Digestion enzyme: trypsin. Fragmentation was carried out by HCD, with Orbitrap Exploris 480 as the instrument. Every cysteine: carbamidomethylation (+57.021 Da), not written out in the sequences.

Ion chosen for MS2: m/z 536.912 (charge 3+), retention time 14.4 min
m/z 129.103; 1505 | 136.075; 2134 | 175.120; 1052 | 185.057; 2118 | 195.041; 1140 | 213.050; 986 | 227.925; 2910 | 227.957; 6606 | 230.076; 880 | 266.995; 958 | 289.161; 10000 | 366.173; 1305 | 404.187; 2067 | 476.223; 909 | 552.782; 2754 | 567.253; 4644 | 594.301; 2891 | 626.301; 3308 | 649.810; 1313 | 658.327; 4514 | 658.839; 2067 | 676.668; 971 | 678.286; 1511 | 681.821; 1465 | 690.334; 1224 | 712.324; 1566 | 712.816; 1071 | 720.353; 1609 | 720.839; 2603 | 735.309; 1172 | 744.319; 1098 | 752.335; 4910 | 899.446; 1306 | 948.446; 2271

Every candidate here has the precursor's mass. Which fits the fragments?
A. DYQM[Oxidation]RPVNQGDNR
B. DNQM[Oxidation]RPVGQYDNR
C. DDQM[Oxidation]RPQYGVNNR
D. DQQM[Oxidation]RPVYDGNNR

Answer: B

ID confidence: 0.99
Fragment ions: 136.075 -> immonium Y; 175.120 -> y1+; 213.050 -> b2-NH3+; 230.076 -> b2+; 289.161 -> y2+; 404.187 -> y3+; 552.782 -> y9++; 567.253 -> y4+; 594.301 -> y10-CH4SO++; 626.301 -> y10++; 658.327 -> y11-CH4SO++; 678.286 -> y5-NH3+; 681.821 -> y11-NH3++; 690.334 -> y11++; 735.309 -> y6-NH3+; 752.335 -> y6+; 948.446 -> y8+